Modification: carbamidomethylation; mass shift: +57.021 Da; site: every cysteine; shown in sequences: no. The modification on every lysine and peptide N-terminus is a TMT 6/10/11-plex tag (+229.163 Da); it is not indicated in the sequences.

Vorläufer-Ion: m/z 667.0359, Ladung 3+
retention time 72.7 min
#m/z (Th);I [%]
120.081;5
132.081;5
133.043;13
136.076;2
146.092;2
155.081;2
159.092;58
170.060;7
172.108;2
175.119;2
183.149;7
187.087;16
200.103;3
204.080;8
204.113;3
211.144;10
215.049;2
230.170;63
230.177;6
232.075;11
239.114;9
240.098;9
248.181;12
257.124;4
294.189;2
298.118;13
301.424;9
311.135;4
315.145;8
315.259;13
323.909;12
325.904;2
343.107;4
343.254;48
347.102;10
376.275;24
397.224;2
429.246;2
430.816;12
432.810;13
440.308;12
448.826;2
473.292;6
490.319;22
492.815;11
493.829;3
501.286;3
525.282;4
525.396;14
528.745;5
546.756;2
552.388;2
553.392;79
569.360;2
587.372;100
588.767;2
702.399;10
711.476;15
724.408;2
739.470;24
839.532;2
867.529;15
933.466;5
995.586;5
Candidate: LPLWQQACADPNK - 99%
Modified residues: only the fixed ones; Elemental formula: C84[13C]8H145N21[15N]2O24S; Calculated mass: 1998.0763 Da; Cleavages seen: 11 of 12; Protein: BAR/IMD domain-containing adapter protein 2 (Baiap2, Q8BKX1); Measured neutral mass: 1998.086 Da; Residues whose order the peaks leave open: C8-A9
Marked peaks: 587.372 [y3], 553.392 [b3], 230.170 [whole tag], 159.092 [Imm-W], 343.254 [b1], 376.275 [y1], 739.470 [b4], 490.319 [y2], 711.476 [a4], 867.529 [b5], 525.396 [a3], 315.259 [a1], 133.043 [Imm-C(cam)], 440.308 [b2], 232.075 [AC internal], 702.399 [y4], 211.144 [PL internal], 347.102 [CAD internal], 315.145 [WQ internal], 204.080 [AC-CO internal], 183.149 [PL-CO internal], 473.292 [y2-NH3], 995.586 [b6], 933.466 [y6], 257.124 [QQ internal], 525.282 [PLWQ internal], 200.103 [QA internal], 397.224 [PLW internal], 839.532 [a5], 569.360 [y3-H2O], 172.108 [QA-CO internal], 294.189 [y3++]

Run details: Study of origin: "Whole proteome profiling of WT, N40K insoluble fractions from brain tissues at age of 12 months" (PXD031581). Sample organism: Mus musculus. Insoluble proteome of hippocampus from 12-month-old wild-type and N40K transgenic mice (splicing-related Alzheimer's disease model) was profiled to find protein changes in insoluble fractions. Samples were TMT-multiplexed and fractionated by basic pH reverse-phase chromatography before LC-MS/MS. Digestion of the proteins employed trypsin. Spectra were acquired by HCD fragmentation; the instrument was Q Exactive HF.